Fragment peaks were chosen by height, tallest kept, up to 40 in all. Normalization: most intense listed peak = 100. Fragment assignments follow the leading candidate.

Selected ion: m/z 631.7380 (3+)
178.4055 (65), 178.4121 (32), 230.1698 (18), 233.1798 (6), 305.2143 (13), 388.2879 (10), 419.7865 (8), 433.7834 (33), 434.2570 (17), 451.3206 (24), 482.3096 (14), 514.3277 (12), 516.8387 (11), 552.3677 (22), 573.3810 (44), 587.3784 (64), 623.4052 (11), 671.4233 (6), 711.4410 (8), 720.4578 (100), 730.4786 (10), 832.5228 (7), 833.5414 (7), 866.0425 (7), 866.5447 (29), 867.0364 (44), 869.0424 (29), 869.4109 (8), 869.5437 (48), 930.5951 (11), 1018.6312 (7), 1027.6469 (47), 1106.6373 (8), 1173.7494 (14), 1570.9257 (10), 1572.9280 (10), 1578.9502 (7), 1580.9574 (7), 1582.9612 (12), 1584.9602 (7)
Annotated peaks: 451.32 (y1 +K[TMTpro]); 552.37 (y2 +T); 623.41 (y3 +A); 720.46 (y4 +P); 833.54 (y5 +L); 930.60 (y6 +P); 1027.65 (y7 +P); 514.33 (y7 2+); 730.48 (y8 2+ +K[TMTpro]); 434.26 (b1 +[TMTpro]-E); 433.78 (b2 2+ +K[TMTpro]); 482.31 (b3 2+ +P); 1173.75 (b5 +PL); 587.38 (b5 2+); 671.42 (b7 2+ +PA); 305.21 (whole tag)
Peptide: [TMTpro]-EK[TMTpro]PPLPATK[TMTpro]
Confidence in the match: 99%
Runners-up: none
Formula: C69[13C]21H152N14[15N]6O22; Theoretical neutral mass: 1892.1917 Da; Precursor mass error: +0.3 ppm; Bond coverage: 8 of 8; Source protein: Peroxisome proliferator-activated receptor gamma coactivator-related protein 1 (PPRC1, Q5VV67); Position in protein: 1111-1119; Taxon: Homo sapiens; Precursor neutral mass: 1892.192 Da; Stretches of unproven order: none

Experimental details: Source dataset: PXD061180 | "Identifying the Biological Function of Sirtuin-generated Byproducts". The specimen is from Homo sapiens. Sample details: strain: HCT116; material: cell lysate; extract: soluble fraction after 48-58 °C heat gradient; multiplexed treatments: water control, O-acetyl-ADP-ribose, ADP-ribose, nicotinamide, NAD, AMP (1 mM each). Digestion enzyme: trypsin. Setup: Orbitrap Fusion Lumos, HCD.